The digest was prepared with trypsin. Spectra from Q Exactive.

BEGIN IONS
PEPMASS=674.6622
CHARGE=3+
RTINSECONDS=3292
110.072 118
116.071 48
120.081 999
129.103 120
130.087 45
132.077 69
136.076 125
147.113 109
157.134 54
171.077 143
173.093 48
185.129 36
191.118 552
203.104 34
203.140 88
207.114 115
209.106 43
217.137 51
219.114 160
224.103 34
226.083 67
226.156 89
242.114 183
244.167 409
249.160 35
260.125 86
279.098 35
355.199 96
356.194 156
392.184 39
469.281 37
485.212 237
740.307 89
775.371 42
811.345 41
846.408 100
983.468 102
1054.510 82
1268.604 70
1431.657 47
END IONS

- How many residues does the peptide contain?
  Peptide length = 18 residues.

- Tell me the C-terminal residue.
  The residue is lysine (K).

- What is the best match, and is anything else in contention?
  AFSTALYDVAHAC(cam)EIEPK
Confidence: near certain

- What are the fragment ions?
  147.113 (y1), 244.167 (y2), 775.371 (y6), 846.408 (y7), 983.468 (y8), 1054.510 (y9), 1268.604 (y11), 1431.657 (y12), 219.114 (b2), 129.103 (y1-H2O), 130.087 (y1-NH3), 226.156 (y2-H2O), 355.199 (y3-H2O), 191.118 (a2), 157.134 (int AL-CO), 173.093 (int TA), 185.129 (int AL), 209.106 (int AH), 242.114 (int STA-H2O), 260.125 (int STA), 279.098 (int YD), 392.184 (int LYD), 110.072 (imm H), 120.081 (imm F), 136.076 (imm Y)